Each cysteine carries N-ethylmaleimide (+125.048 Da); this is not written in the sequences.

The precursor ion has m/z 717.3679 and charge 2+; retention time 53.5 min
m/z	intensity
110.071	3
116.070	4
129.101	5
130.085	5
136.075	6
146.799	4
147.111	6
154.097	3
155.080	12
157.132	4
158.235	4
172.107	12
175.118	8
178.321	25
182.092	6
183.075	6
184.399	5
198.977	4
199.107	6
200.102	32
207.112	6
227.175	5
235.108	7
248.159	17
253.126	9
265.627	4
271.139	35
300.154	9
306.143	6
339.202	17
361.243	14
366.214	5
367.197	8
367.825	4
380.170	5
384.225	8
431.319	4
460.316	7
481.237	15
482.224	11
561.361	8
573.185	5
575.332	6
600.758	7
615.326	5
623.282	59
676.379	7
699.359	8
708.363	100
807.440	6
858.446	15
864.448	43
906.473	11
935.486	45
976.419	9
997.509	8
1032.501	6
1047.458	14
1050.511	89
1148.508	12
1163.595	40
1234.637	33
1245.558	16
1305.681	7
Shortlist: {"QAAIDAGMDTVITK": 0.99}
PTMs: none | Precursor error: -1.3 ppm | Explained intensity: 65% | Bond coverage: 13 of 13 | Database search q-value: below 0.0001 | Residues whose order the peaks leave open: none
Fragment assignments: 129.101 is y1-18 | 130.085 is y1-17 | 147.111 is y1 | 172.107 is a2 | 182.092 is b2-18 | 183.075 is b2-17 | 200.102 is b2 | 248.159 is y2 | 253.126 is b3-18 | 271.139 is b3 | 300.154 is int(AID) | 361.243 is y3 | 366.214 is b4-18 | 367.197 is b4-17 | 384.225 is b4 | 460.316 is y4 | 481.237 is b5-18 | 482.224 is b5-17 | 561.361 is y5 | 676.379 is y6 | 708.363 is precursor-18^2 | 807.440 is y7 | 864.448 is y8 | 935.486 is y9 | 1032.501 is y10-18 | 1050.511 is y10 | 1163.595 is y11 | 1234.637 is y12 | 1305.681 is y13

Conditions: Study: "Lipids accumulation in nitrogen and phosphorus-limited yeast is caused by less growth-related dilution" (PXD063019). The study's record names Yarrowia lipolytica and Rhodotorula toruloides. Proteins were digested with trypsin. Fragmentation | HCD.